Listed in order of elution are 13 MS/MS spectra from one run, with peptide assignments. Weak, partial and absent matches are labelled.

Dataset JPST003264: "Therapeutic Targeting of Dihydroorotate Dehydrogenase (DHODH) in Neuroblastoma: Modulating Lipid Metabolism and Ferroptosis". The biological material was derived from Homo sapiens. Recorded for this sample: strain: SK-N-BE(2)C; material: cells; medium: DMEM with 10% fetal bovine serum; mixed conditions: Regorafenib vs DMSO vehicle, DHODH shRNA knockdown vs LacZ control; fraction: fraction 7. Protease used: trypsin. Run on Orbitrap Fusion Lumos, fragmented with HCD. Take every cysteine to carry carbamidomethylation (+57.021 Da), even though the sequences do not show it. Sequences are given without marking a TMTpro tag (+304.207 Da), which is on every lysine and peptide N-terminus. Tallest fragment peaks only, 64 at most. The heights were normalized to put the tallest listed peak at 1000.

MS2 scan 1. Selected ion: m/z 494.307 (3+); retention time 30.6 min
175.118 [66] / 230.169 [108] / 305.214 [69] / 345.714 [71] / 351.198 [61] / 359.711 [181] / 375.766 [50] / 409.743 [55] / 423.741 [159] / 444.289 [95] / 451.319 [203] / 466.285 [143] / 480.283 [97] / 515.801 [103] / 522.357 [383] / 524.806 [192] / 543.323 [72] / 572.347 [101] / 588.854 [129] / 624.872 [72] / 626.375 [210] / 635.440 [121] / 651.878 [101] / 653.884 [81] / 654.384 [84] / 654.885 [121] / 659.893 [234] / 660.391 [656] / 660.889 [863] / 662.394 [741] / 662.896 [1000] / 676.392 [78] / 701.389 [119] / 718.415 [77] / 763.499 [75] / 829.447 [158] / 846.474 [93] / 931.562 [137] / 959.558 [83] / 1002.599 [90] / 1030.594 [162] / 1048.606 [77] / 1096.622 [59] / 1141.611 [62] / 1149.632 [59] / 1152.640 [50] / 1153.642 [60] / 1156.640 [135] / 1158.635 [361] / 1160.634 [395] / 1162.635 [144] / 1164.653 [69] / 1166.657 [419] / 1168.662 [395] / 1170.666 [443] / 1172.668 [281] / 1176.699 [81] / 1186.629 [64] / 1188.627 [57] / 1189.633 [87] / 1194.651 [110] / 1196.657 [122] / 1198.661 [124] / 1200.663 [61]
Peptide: RQEQIAK (60%) or other (40%)
Fragment assignments:
y2+	522.36
y1+	451.32
b3++	359.71
b6+	1030.59
b4++	423.74
b4-NH3+	829.45
a5+	931.56
y3+	635.44
b3-NH3+	701.39
b6++	515.80
b2-NH3+	572.35
b5++	480.28
b4+	846.47
a6+	1002.60
b5+	959.56
b3+	718.42
y4+	763.50
tag ion	305.21
b3-NH3++	351.20

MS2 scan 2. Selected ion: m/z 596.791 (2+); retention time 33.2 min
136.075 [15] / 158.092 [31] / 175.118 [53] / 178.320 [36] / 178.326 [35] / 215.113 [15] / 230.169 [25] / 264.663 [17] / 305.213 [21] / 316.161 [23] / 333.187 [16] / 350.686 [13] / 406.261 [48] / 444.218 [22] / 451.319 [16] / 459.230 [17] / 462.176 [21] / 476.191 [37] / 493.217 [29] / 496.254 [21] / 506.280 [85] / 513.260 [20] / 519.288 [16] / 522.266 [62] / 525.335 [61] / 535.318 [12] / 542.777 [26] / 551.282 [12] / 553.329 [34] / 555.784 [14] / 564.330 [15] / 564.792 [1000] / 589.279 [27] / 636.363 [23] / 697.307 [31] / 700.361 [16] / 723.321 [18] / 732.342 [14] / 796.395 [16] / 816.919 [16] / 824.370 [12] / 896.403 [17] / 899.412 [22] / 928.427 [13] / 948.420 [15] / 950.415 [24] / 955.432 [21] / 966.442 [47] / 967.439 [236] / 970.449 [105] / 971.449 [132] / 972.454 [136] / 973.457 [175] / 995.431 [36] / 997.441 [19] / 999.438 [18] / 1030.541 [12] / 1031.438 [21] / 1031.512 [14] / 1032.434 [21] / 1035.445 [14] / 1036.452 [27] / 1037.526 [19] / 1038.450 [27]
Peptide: TFM[+15.9949]CTGR (70%) or other (30%)
Fragment assignments:
p-CH4SO++	564.79
a2+	525.34
y1+	175.12
b1+	406.26
y4-NH3+	476.19
b2+	553.33
y1-NH3+	158.09
y4+	493.22
y3-NH3+	316.16
b3-CH4SO+	636.36
tag ion	305.21
y6-CH4SO+	723.32
y3+	333.19
b4-CH4SO+	796.40
b3+	700.36
y2-NH3+	215.11
b2-H2O+	535.32

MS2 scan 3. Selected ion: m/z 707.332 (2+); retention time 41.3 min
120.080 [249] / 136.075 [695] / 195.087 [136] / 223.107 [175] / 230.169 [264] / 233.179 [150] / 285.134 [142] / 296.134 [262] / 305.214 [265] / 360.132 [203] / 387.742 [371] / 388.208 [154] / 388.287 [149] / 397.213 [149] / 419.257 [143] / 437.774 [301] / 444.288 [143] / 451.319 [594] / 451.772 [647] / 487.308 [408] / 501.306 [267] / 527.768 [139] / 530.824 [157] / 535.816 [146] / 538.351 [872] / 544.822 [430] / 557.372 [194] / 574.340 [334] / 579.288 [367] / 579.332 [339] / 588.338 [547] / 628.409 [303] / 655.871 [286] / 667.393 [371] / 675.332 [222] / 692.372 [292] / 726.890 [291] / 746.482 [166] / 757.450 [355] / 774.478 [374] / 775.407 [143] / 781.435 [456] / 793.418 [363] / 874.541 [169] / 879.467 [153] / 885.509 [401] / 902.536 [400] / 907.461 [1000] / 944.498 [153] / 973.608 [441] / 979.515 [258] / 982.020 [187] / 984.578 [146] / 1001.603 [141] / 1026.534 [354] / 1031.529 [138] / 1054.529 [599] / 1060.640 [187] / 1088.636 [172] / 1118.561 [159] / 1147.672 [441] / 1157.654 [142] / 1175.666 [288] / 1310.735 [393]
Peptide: NCLTNFHGM[+15.9949] (85%) or NCLTNFH[+15.9949]GM (15%)
Same sequence; the site is what is uncertain.
Bonds covered: 6 of 8 | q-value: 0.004 | Peptide ends: one end was not made by the enzyme | Order not shown by the fragments: H7-M9
Fragment assignments (first sequence):
b5+	907.46
b6+	1054.53
b2+	579.29
b4+	793.42
a6+	1026.53
b3+	692.37
tag ion	305.21
y3-CH4SO+	296.13
immonium F	120.08
p-CH4SO++	675.33
y3+	360.13
a5+	879.47
b1+	419.26
b4-H2O+	775.41

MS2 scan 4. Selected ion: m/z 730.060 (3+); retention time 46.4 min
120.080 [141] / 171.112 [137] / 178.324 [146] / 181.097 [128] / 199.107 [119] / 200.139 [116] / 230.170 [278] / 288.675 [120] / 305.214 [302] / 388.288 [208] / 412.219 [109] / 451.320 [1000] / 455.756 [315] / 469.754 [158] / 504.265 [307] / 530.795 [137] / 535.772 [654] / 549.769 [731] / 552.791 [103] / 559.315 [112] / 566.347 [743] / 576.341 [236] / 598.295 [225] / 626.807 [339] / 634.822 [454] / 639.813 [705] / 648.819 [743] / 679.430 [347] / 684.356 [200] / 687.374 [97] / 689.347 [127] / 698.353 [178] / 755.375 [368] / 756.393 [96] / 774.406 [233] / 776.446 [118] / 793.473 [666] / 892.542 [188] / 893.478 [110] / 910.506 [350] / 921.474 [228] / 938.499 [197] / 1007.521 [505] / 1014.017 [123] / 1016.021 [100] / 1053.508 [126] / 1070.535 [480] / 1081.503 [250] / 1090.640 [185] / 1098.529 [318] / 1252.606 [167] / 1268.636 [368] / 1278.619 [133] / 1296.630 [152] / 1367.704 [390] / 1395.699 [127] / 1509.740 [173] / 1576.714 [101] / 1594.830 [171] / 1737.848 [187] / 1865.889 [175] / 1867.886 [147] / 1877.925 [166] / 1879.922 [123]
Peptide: RN[+0.9840]QSFCPTVNLDK (99%)
Bonds covered: 9 of 12 | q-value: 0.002 | Order not shown by the fragments: R1-N2, Q3-F5
Fragment assignments:
y1+	451.32
y2+	566.35
b8++	648.82
b6++	549.77
b8-H2O++	639.81
y4+	793.47
a6+	1070.54
a9+	1367.70
b10++	755.38
a8+	1268.64
a5+	910.51
y3+	679.43
b6+	1098.53
tag ion	305.21
b6-NH3+	1081.50
b2+	576.34
b4-NH3+	774.41
b5-NH3+	921.47
b7++	598.30
b5+	938.50
y5+	892.54
b12+	1737.85
y7+	1090.64
b9++	698.35
b10+	1509.74
y11-H2O+	1594.83
b5++	469.75
b8+	1296.63
immonium F	120.08
int. PT-CO	171.11
b8-H2O+	1278.62
int. PT-H2O	181.10
b9-H2O++	689.35
b9+	1395.70
b2++	288.68
int. PT	199.11
y4-NH3+	776.45
b2-NH3+	559.32
int. PTVN	412.22
b3-NH3+	687.37

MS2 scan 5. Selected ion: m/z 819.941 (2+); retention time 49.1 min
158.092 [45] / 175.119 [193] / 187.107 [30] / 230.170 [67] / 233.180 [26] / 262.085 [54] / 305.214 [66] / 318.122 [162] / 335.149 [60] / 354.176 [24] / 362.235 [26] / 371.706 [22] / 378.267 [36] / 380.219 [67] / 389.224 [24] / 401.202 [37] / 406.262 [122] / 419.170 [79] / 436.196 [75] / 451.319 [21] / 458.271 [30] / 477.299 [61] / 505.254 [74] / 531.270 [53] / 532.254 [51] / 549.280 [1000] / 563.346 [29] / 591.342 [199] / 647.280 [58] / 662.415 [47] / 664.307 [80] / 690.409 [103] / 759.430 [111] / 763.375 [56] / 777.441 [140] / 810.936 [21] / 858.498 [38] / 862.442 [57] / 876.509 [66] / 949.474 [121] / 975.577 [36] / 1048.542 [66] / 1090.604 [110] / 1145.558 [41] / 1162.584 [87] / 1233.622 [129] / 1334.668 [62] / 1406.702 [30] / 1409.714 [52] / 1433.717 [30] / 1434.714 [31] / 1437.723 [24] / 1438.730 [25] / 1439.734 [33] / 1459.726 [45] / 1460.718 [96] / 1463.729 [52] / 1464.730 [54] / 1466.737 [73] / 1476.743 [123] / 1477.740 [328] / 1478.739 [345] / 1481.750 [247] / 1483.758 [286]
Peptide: TANVSVVDLTCR (99%)
Bonds covered: 11 of 11 | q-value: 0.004 | Peptide ends: one end was not made by the enzyme | Order not shown by the fragments: none
Fragment assignments:
y4+	549.28
b3+	591.34
y1+	175.12
y2-NH3+	318.12
b5+	777.44
y11+	1233.62
b1+	406.26
y8+	949.47
b5-H2O+	759.43
b8+	1090.60
b4+	690.41
y10+	1162.58
y5+	664.31
y3-NH3+	419.17
y3+	436.20
y9+	1048.54
b6+	876.51
tag ion	305.21
b2+	477.30
y2+	335.15
y5-NH3+	647.28
y7+	862.44
y6+	763.38
int. TC	262.09
y4-H2O+	531.27
y4-NH3+	532.25
a4+	662.42
y1-NH3+	158.09
y10-NH3+	1145.56
b6-H2O+	858.50
int. SVVD	401.20
a1+	378.27
b7+	975.58
int. VS	187.11
a3+	563.35
p-H2O++	810.94

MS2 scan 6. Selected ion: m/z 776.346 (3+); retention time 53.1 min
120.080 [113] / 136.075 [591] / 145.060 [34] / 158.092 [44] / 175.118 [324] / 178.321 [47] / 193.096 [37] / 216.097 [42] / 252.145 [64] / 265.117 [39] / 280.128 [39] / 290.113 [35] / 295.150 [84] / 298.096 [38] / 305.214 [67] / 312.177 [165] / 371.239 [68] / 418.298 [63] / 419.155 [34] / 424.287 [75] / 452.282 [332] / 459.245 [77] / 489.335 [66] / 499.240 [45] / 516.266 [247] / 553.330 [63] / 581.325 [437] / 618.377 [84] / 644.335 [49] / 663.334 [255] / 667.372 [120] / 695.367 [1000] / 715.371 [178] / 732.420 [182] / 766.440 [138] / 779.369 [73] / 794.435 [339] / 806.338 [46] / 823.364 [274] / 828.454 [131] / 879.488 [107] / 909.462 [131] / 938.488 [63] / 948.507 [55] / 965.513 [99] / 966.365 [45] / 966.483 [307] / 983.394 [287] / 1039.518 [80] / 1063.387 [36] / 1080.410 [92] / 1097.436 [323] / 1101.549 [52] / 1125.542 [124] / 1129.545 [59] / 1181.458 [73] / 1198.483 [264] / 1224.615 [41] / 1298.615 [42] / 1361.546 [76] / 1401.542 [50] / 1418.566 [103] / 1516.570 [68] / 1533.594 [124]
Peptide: FENVN[+0.9840]GYTNCCFGFHR (99%)
Bonds covered: 15 of 15 | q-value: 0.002 | Order not shown by the fragments: none
Fragment assignments:
b3+	695.37
immonium Y	136.08
b2+	581.33
b4+	794.44
b1+	452.28
y1+	175.12
y8+	1097.44
b6+	966.48
y7+	983.39
y6+	823.36
y9+	1198.48
y5+	663.33
y4+	516.27
y2+	312.18
a4+	766.44
b5+	909.46
y12+	1533.59
a3+	667.37
immonium F	120.08
y11+	1418.57
y8-NH3+	1080.41
y2-NH3+	295.15
y3+	459.25
y10+	1361.55
a1+	424.29
y9-NH3+	1181.46
y12-NH3+	1516.57
tag ion	305.21
a6+	938.49
a2+	553.33
b7+	1129.55
a7+	1101.55
y11-NH3+	1401.54
y6-NH3+	806.34
y4-NH3+	499.24
y7-NH3+	966.37
y1-NH3+	158.09
int. TN	216.10
int. YT	265.12

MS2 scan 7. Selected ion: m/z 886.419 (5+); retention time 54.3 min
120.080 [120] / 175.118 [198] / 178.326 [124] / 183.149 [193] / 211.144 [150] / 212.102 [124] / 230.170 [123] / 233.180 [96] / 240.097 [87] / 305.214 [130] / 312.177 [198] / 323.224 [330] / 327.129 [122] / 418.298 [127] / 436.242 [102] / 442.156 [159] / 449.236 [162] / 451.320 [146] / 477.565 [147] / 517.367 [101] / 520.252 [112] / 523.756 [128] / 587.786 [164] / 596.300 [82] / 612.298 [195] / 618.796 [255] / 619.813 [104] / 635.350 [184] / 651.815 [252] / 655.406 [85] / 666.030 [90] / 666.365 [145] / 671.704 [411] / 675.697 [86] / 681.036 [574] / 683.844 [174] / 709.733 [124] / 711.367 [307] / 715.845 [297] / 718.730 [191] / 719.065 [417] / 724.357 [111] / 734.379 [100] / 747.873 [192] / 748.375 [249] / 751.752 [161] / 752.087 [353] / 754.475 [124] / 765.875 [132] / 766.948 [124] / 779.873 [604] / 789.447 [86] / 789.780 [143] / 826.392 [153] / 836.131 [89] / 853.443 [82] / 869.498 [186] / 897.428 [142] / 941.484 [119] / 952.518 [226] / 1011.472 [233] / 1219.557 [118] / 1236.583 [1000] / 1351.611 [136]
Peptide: RGSM[+15.9949]YMQQQQPLLSTQDFNMAADIDPQNADVYHHR via the M+2 peak (55%) or RGSMYM[+15.9949]QQQQPLLSTQDFNMAADIDPQNADVYHHR via the M+2 peak (30%) or other (15%)
Same sequence; the site is what is uncertain.
Fragment assignments (first sequence):
y10+	1236.58
b10++	779.87
y5+	711.37
b9++	715.85
y10++	618.80
b8++	651.82
y8+	1011.47
y1+	175.12
y2+	312.18
y4+	612.30
b7++	587.79
y3+	449.24
y6+	826.39
y7+	897.43
y11+	1351.61
tag ion	305.21
b6++	523.76
immonium F	120.08
b13++	941.48
y10-NH3+	1219.56

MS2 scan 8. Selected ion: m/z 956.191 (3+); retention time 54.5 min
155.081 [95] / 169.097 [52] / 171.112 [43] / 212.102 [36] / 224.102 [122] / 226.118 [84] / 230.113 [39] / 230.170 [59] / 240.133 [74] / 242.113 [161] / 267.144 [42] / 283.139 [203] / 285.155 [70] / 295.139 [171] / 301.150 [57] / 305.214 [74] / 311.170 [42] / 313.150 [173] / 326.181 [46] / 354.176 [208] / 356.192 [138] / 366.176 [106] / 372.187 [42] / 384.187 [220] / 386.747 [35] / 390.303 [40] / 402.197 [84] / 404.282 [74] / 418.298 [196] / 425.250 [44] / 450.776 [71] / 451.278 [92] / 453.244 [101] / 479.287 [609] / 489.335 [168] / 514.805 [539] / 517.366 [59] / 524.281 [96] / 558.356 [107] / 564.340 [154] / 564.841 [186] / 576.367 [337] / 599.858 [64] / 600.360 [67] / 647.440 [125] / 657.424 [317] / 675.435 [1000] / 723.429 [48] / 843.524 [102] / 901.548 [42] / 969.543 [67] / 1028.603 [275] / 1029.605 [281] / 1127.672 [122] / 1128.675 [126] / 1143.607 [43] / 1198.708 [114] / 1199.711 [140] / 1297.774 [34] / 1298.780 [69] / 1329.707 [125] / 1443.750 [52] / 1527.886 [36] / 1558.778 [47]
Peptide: LKETIDN[+0.9840]NSVSSPLQSLQQR (65%) or LKETIDNN[+0.9840]SVSSPLQSLQQR (10%) or other (25%)
Same sequence; the site is what is uncertain.
Fragment assignments (first sequence):
b1+	418.30
y12+	1329.71
tag ion	305.21
y8+	969.54
y13+	1443.75
y14+	1558.78
y10+	1143.61
a1+	390.30

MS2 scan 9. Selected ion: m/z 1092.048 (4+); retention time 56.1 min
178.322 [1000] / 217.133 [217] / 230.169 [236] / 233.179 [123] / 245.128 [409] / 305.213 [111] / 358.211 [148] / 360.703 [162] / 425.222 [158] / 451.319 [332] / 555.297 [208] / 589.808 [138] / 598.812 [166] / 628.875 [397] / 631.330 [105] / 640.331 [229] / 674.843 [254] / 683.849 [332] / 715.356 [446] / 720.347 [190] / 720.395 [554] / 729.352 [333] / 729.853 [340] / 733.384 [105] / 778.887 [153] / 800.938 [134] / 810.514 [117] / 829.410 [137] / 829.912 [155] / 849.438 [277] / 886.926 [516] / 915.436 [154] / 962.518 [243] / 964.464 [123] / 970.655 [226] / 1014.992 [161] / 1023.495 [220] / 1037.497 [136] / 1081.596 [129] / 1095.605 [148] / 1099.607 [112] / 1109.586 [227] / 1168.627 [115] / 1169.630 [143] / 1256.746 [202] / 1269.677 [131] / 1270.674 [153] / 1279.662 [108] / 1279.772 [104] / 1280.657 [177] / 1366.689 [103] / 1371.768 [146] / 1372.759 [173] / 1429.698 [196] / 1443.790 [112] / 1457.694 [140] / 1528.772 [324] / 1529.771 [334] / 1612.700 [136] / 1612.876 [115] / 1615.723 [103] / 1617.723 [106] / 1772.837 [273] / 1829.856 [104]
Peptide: RGSDELFSTCVTN[+0.9840]GPFIMSSNSASAANGNDSKK via the M+2 peak (90%)
Bonds covered: 14 of 32 | Order not shown by the fragments: R1-D4, T9-C10, P15-F16, I17-N27, G28-D30, S31-K32
Fragment assignments:
b4+	720.40
b13++	886.93
int. PF	245.13
y6++	628.88
b10++ M+1	729.85
b10++	729.35
y1+	451.32
b5+	849.44
b13+	1772.84
b6+	962.52
b9-H2O++	640.33
b7+	1109.59
y3+	970.66
int. PF-CO	217.13
b7++	555.30
y6+	1256.75
a10+	1429.70
b10-H2O++	720.35
b9-H2O+ M+1	1280.66
b8++	598.81
b4++	360.70
b5++	425.22
b12++ M+1	829.91
b14++	915.44
b11++	778.89
int. PFI	358.21
b10+	1457.69
b8-H2O++	589.81
b12++	829.41
b16++	1037.50
a7+	1081.60
tag ion	305.21
b9-H2O+	1279.66
b14+	1829.86

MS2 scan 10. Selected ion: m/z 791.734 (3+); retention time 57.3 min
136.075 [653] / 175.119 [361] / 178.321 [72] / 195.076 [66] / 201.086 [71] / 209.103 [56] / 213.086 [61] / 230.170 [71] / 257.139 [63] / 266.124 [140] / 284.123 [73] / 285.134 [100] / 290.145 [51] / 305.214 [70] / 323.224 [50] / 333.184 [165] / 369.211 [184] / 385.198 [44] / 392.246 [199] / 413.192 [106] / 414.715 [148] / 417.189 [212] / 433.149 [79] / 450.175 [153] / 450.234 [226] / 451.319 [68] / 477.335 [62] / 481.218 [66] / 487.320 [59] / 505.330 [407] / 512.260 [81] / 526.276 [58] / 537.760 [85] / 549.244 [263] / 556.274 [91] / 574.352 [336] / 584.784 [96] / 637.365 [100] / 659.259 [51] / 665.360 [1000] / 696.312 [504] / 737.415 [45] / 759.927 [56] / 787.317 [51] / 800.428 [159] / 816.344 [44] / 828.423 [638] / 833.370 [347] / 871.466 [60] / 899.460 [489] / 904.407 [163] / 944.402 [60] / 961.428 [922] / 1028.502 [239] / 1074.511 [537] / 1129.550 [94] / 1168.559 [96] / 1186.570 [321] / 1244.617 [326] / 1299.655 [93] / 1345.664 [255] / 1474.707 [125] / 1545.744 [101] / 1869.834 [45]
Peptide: SICYAETGLLGAHFVCDR (90%)
Bonds covered: 17 of 17 | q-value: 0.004 | Peptide ends: one end was not made by the enzyme | Order not shown by the fragments: none
Fragment assignments:
b3+	665.36
y8+	961.43
immonium Y	136.08
b4+	828.42
y9+	1074.51
y5+	696.31
b5+	899.46
b2+	505.33
y1+	175.12
y6+	833.37
y11+	1244.62
b8+	1186.57
y4+	549.24
y12+	1345.66
b6+	1028.50
y6++	417.19
b1+	392.25
y7+	904.41
a4+	800.43
y3+	450.18
int. GAH	266.12
y13+	1474.71
int. GAHF	413.19
y14+	1545.74
a3+	637.37
int. HF	285.13
b8-H2O+	1168.56
b7+	1129.55
b9+	1299.66
y9++	537.76
y3-NH3+	433.15
int. AE	201.09
tag ion	305.21
y8++	481.22
int. HF-CO	257.14
a2+	477.34
a5+	871.47
y8-NH3+	944.40
b2-H2O+	487.32
int. AH	209.10
y2+	290.15
y6-NH3+	816.34

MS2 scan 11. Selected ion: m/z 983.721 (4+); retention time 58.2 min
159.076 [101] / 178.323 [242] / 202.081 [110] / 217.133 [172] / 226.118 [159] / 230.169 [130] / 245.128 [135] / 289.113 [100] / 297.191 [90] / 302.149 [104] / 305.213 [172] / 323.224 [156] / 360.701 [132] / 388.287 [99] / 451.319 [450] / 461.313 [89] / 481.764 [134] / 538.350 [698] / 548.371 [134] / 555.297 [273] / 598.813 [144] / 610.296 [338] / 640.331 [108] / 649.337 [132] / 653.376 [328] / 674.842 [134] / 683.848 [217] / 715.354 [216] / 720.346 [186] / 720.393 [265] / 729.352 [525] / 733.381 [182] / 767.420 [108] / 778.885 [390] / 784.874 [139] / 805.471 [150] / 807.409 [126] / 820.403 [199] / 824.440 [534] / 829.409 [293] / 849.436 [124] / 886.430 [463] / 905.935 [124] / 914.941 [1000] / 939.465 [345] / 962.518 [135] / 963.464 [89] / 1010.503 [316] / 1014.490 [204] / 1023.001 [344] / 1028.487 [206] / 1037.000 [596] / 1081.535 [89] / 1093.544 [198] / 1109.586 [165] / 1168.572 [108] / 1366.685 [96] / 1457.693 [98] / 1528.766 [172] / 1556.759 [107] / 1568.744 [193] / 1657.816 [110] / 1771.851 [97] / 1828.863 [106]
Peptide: RGSDELFSTCVTNGPFIMSSNSASAAN[+0.9840]GNDSK via the M+1 peak (90%)
Bonds covered: 24 of 31 | Order not shown by the fragments: G2-D4, M18-A23
Fragment assignments:
b14++	914.94
y2+	538.35
b16++	1037.00
y5+	824.44
b10++	729.35
b13++	886.43
y1+	451.32
b11++	778.89
y6+	939.47
y3+	653.38
y7+	1010.50
b12++	829.41
b7++	555.30
b4+	720.39
b16-NH3++	1028.49
b12-H2O++	820.40
b17++	1093.54
b10-H2O++	720.35
tag ion	305.21
int. PF-CO	217.13
a11+	1528.77
b7+	1109.59
b8++	598.81
int. PF	245.13
b6+	962.52
b6++	481.76
b9++	649.34
b4++	360.70
y5-NH3+	807.41
b14-H2O++	905.94
b5+	849.44
b12+	1657.82
int. SN	202.08
y4+	767.42
b9-H2O++	640.33
y9+	1168.57
b11+	1556.76
b14+	1828.86
int. GPF	302.15
int. SA	159.08
int. SSN	289.11
b10+	1457.69
b13+	1771.85
b1+	461.31
b15++	963.46
y8+	1081.54

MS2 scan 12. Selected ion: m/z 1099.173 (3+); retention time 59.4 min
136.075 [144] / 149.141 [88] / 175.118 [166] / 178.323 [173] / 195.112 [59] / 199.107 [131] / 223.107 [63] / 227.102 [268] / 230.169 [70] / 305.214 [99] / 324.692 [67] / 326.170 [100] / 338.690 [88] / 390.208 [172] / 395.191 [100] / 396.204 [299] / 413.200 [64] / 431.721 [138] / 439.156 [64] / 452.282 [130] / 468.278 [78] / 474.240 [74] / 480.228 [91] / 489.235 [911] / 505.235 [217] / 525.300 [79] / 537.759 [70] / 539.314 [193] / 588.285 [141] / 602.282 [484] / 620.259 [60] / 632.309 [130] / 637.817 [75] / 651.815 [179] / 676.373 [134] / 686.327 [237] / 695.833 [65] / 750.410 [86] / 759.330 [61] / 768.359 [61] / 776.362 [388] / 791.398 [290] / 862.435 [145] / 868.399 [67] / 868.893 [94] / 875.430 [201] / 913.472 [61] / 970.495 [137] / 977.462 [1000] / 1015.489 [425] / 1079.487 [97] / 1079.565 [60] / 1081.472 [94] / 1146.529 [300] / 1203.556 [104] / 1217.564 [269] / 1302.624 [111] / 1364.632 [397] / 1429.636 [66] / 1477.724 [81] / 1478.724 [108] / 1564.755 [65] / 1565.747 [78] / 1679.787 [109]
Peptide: FSHDADPEVSYNSIFAMGM[+15.9949]VGSGTNNAR via the M+1 peak (80%) or FSHDADPEVSYNSIFAM[+15.9949]GMVGSGTNNAR via the M+1 peak (15%)
Same sequence; the site is what is uncertain.
Fragment assignments (first sequence):
b6+	977.46
b6++	489.24
b8++	602.28
y11-CH4SO+	1015.49
y14-CH4SO+	1364.63
y8+	776.36
y12-CH4SO+	1146.53
b4++	396.20
b4+	791.40
y13-CH4SO+	1217.56
int. PE	227.10
b10-H2O++	686.33
y9+	875.43
b2+	539.31
b9++	651.82
y1+	175.12
b5+	862.44
immonium Y	136.08
b5++	431.72
b3+	676.37
int. PE-CO	199.11
y6+	632.31
b1+	452.28
b9+	1302.62
y15-CH4SO+ M+1	1478.72
b8+	1203.56
int. PEV	326.17
tag ion	305.21
y11+	1079.49
b13-NH3++	868.89
b6-H2O++	480.23
b3++	338.69
y15-CH4SO+	1477.72
y16-CH4SO+ M+1	1565.75
y4+	474.24
b7++	537.76
b13-H2O++	868.40
y16-CH4SO+	1564.76
int. HDAD	439.16
int. PEVS	413.20
y8-NH3+	759.33

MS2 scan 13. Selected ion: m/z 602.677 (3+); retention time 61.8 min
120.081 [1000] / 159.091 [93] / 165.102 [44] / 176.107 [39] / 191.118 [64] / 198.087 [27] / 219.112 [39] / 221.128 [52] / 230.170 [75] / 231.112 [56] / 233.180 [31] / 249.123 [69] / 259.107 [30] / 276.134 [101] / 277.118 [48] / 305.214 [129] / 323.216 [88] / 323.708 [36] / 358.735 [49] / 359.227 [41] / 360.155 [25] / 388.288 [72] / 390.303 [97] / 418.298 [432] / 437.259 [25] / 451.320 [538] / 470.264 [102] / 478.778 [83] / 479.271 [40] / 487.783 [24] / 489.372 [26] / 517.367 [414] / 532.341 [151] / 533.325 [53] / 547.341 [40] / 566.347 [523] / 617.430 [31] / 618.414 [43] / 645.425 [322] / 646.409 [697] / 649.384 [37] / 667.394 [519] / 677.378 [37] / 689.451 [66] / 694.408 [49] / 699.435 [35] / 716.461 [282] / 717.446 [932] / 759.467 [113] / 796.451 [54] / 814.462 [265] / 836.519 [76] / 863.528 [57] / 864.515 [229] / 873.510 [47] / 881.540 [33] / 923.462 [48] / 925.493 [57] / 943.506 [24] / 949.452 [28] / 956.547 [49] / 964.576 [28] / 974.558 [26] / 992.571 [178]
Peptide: LVQ[+0.9840]AFQFTDK (70%) or LVQAFQ[+0.9840]FTDK (25%)
Same sequence; the site is what is uncertain.
Fragment assignments (first sequence):
immonium F	120.08
b4+	717.45
b3+	646.41
y1+	451.32
y2+	566.35
y3+	667.39
b1+	418.30
b2+	517.37
y4+	814.46
b5+	864.52
b6+	992.57
tag ion	305.21
int. FQ	276.13
a1+	390.30
a5+	836.52
int. FT	249.12
a4+	689.45
int. AF-CO	191.12
y5-NH3+	925.49
int. FT-H2O	231.11
y4-H2O+	796.45
int. FT-CO	221.13
a3+	618.41
int. AF	219.11
y3-H2O+	649.38
b4-H2O+	699.44
a6+	964.58
a2+	489.37
b6-H2O+	974.56